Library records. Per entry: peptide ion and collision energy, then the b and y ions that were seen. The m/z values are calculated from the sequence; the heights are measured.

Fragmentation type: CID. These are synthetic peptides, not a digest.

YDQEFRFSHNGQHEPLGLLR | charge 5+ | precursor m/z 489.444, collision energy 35
144.605 1 y(2)^2
175.119 3 y(1)
201.147 2 y(3)^2
229.658 1 y(4)^2
279.098 9 b(2)
286.200 1 y(5)^2
288.203 9 y(2)
312.187 1 y(8)^3
334.726 35 y(6)^2
399.248 2 y(7)^2
401.287 4 y(3)
404.181 5 b(9)^3
407.156 3 b(3)
420.188 1 b(6)^2
442.195 5 b(10)^3
458.309 44 y(4)
461.202 5 b(11)^3
467.777 4 y(8)^2
493.722 1 b(7)^2
503.888 1 b(12)^3
535.615 2 y(14)^3
536.199 6 b(4)
549.575 5 b(13)^3
560.317 4 y(10)^2
571.393 100 y(5)
587.648 5 y(15)^3
605.767 5 b(9)^2
617.339 10 y(11)^2
624.940 11 b(15)^3
636.671 2 y(16)^3
662.634 4 b(16)^3
662.789 4 b(10)^2
668.445 21 y(6)
679.685 1 y(17)^3
681.642 6 b(17)^3
683.267 1 b(5)
685.868 1 y(12)^2
691.300 1 b(11)^2
719.336 1 b(18)^3
722.371 1 y(18)^3
729.384 1 y(13)^2
755.329 5 b(12)^2
757.031 1 b(19)^3
760.714 1 y(19)^3
823.858 5 b(13)^2
839.368 1 b(6)
880.969 1 y(15)^2
888.380 1 b(14)^2
934.547 1 y(8)
936.906 1 b(15)^2
986.437 1 b(7)
1021.959 1 b(17)^2
1073.469 1 b(8)
1078.501 1 b(18)^2
1210.528 1 b(9)

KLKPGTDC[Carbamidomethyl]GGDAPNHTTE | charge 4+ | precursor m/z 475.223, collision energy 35
148.060 10 y(1)
175.457 1 b(5)^3
209.139 1 b(6)^3
242.186 1 b(2)
244.111 1 y(4)^2
249.108 3 y(2)
301.132 1 y(5)^2
338.839 1 b(10)^3
349.659 66 y(6)^2
350.156 66 y(3)
370.281 2 b(3)
370.719 2 b(7)^2
377.182 16 b(11)^3
385.177 23 y(7)^2
400.861 40 b(12)^3
442.691 12 y(8)^2
450.734 4 b(8)^2
467.334 3 b(4)
471.202 1 y(9)^2
479.245 1 b(9)^2
487.215 1 y(4)
507.755 9 b(10)^2
550.595 18 b(16)^3
565.269 100 b(11)^2
579.728 4 y(11)^2
590.597 6 y(17)^3
600.788 45 b(12)^2
601.258 60 y(5)
625.403 1 b(6)
637.241 1 y(12)^2
649.314 1 b(13)^2
698.310 42 y(6)
706.335 1 b(14)^2
716.276 1 y(14)^2
740.430 1 b(7)
764.802 1 y(15)^2
769.348 2 y(7)
774.865 1 b(15)^2
825.389 1 b(16)^2
828.850 1 y(16)^2
884.374 1 y(8)

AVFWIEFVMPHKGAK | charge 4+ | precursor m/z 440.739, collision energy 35
138.089 1 y(3)^2
147.113 1 y(1)
171.113 10 b(2)
202.137 1 y(4)^2
213.131 1 y(6)^3
218.150 1 y(2)
256.811 2 y(7)^3
275.171 1 y(3)
289.834 1 y(8)^3
318.181 2 b(3)
319.193 3 y(6)^2
338.857 10 y(9)^3
381.871 3 y(10)^3
384.713 7 y(7)^2
403.266 1 y(4)
419.566 8 y(11)^3
434.247 11 y(8)^2
481.592 6 y(12)^3
495.929 1 b(12)^3
504.261 5 b(4)
507.781 60 y(9)^2
530.615 100 y(13)^3
540.325 1 y(5)
563.638 10 y(14)^3
572.303 35 y(10)^2
617.345 10 b(5)
628.845 11 y(11)^2
637.378 2 y(6)
679.342 1 b(11)^2
721.884 1 y(12)^2
743.389 1 b(12)^2
746.387 4 b(6)
768.419 1 y(7)
795.419 1 y(13)^2
807.419 1 b(14)^2
844.953 1 y(14)^2
893.456 1 b(7)
992.524 1 b(8)

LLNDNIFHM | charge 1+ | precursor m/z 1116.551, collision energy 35
341.218 1 b(3)
434.186 13 y(3)
456.245 2 b(4)
547.270 5 y(4)
570.288 11 b(5)
661.313 25 y(5)
683.372 17 b(6)
776.340 6 y(6)
830.441 12 b(7)
890.383 16 y(7)
967.500 100 b(8)
1003.467 4 y(8)

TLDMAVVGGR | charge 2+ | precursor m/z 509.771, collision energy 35
175.119 2 y(1)
215.139 24 b(2)
232.140 7 y(2)
244.153 1 y(5)^2
279.672 1 y(6)^2
289.162 40 y(3)
330.166 19 b(3)
345.192 1 y(7)^2
388.230 49 y(4)
402.705 2 y(8)^2
459.247 1 y(9)^2
461.206 10 b(4)
487.299 41 y(5)
532.244 16 b(5)
558.336 31 y(6)
631.312 24 b(6)
689.376 19 y(7)
730.380 20 b(7)
787.402 6 b(8)
804.403 100 y(8)
844.423 1 b(9)
917.487 1 y(9)

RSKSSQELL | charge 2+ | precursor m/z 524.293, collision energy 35
230.137 1 b(4)^2
244.140 4 b(2)
245.186 6 y(2)
273.653 1 b(5)^2
337.683 4 b(6)^2
372.235 10 b(3)
374.229 1 y(3)
402.204 13 b(7)^2
402.727 13 y(7)^2
446.243 1 y(8)^2
458.746 100 b(8)^2
502.287 1 y(4)
546.299 3 b(5)
589.319 1 y(5)
674.358 11 b(6)
676.351 1 y(6)
803.401 15 b(7)
804.446 6 y(7)
891.478 1 y(8)
916.485 2 b(8)